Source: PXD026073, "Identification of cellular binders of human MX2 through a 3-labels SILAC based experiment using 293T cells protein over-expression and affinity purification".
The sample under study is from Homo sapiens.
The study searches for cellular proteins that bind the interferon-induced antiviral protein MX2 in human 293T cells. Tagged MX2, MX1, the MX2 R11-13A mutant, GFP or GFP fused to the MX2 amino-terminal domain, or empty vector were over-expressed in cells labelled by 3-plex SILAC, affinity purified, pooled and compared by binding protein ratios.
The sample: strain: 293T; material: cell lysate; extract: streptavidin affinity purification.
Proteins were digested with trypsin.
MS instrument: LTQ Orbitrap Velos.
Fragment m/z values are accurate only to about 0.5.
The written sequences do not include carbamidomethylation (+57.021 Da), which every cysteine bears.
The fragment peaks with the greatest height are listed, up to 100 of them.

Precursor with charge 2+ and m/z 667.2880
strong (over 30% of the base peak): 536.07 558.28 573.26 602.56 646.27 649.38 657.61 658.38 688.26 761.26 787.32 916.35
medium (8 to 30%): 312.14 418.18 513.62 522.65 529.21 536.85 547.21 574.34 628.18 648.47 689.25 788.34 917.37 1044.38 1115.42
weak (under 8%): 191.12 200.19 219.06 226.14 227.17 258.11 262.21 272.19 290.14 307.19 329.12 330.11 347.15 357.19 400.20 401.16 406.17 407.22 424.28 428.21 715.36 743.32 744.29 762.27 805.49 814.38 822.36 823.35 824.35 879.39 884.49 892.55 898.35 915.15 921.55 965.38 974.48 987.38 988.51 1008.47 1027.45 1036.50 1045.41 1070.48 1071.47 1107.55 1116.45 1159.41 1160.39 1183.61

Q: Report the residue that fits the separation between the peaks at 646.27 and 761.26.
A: The residue matching the gap of 114.99 is aspartate (D), residue mass 115.03.

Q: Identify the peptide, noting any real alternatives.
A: SMAQEVDPEGDR [very strong, 99%]

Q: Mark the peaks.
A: 219.06 = b2, 329.12 = y3-H2O, 347.15 = y3, 400.20 = b4-H2O, 401.16 = b4-NH3, 418.18 = b4, 513.62 = y9-H2O++, 522.65 = y9++, 529.21 = b5-H2O, 547.21 = b5, 558.28 = y10++, 573.26 = y5, 574.34 = y5 13C, 628.18 = b6-H2O, 646.27 = b6, 658.38 = precursor-H2O++, 688.26 = y6, 689.25 = y6 13C, 743.32 = b7-H2O, 761.26 = b7, 762.27 = b7 13C, 787.32 = y7, 788.34 = y7 13C, 898.35 = y8-H2O, 916.35 = y8, 917.37 = y8 13C, 987.38 = b9, 988.51 = b9 13C, 1044.38 = y9 or b10, 1115.42 = y10, 1116.45 = y10 13C, 1159.41 = b11, 1160.39 = b11 13C

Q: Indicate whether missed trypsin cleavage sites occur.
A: None present.

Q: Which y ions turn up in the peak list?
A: y3, y5, y6, y7, y8, y9 and y10.

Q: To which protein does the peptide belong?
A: Interferon-induced GTP-binding protein Mx1 (MX1, P20591), residues 230 to 241.